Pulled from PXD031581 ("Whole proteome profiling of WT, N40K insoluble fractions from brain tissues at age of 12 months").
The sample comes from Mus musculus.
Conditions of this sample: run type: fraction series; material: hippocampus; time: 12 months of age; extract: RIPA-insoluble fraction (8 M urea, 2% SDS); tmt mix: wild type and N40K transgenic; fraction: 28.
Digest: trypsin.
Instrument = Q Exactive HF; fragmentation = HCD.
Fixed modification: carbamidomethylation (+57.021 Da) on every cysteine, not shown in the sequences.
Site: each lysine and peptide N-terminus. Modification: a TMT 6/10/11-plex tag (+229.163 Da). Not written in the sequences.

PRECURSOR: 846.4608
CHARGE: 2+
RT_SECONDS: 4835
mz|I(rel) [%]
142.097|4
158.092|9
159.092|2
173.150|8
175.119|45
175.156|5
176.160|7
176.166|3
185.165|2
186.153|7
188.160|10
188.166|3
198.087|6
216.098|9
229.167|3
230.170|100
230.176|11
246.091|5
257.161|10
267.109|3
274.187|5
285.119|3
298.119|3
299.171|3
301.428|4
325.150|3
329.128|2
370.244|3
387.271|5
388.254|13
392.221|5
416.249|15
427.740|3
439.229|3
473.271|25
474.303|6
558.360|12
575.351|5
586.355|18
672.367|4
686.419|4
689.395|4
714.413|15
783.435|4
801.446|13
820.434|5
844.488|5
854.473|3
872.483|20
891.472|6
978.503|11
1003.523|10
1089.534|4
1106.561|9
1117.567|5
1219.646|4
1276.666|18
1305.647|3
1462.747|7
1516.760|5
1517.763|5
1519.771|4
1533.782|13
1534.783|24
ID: WGIQSAMNTSIVR (confidence 99%)
Calculated mass: 1690.9028 Da
Error: +2.5 ppm
Explained intensity: 75%
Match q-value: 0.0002
Source protein: DnaJ homolog subfamily C member 11 (Dnajc11, Q5U458)
Location: 274-286
Measured neutral mass: 1690.907 Da
Order not shown by the fragments: none
Peak annotations: {"y1": 175.119, "y2": 274.187, "y3": 387.271, "y4": 474.303, "y5": 575.351, "y6": 689.395, "y7": 820.434, "y8": 891.472, "y9": 978.503, "y10": 1106.561, "y11": 1219.646, "y12": 1276.666, "b1": 416.249, "b2": 473.271, "b3": 586.355, "b4": 714.413, "b5": 801.446, "b6": 872.483, "b7": 1003.523, "b8": 1117.567, "b10": 1305.647, "y1-NH3": 158.092, "y2-NH3": 257.161, "y3-NH3": 370.244, "y6-NH3": 672.367, "y10-NH3": 1089.534, "b5-H2O": 783.435, "b6-H2O": 854.473, "a1": 388.254, "a3": 558.360, "a4": 686.419, "a6": 844.488, "int QS-H2O": 198.087, "int QS": 216.098, "int MN": 246.091, "int GIQ": 299.171, "W immonium": 159.092, "intact tag": 230.170}